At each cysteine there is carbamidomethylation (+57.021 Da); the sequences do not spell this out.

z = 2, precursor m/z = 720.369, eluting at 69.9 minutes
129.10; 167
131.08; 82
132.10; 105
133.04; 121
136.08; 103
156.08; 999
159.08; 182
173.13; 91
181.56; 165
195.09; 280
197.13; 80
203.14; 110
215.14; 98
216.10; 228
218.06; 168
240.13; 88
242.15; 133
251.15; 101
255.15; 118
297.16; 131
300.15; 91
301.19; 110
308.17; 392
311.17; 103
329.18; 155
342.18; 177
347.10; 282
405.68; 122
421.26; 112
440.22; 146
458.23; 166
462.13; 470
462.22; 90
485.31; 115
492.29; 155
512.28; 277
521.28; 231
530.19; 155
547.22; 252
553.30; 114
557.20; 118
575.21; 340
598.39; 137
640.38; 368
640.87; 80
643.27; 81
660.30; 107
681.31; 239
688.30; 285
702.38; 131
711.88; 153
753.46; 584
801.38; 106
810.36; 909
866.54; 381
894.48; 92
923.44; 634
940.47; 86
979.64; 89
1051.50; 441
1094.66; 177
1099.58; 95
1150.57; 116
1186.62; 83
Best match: HLQAACEIQVSAL (99%)
Mods: only the fixed ones
Chemical formula: C61H102N18O20S
Cleavages seen: 9 of 12
Protein match: Beta-adducin (ADD2, P35612)
Protein's organism: Homo sapiens
Stretches of unproven order: H1-L2, Q3-A5
What each peak is:
ion	m/z
y1	132.10
immonium C(cam)	133.04
y2	203.14
b2	251.15
b7++	405.68
b8++	462.22
b5	521.28
b6	681.31
b7	810.36
b8	923.44
b9	1051.50
b10	1150.57

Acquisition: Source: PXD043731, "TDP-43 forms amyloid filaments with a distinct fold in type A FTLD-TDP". The analysed material came from Homo sapiens. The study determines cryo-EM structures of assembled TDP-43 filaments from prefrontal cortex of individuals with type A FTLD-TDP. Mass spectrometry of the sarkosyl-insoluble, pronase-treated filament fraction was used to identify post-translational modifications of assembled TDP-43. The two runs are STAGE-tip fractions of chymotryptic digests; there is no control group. The proteins had been digested by chymotrypsin. Acquisition: HCD on Orbitrap Eclipse.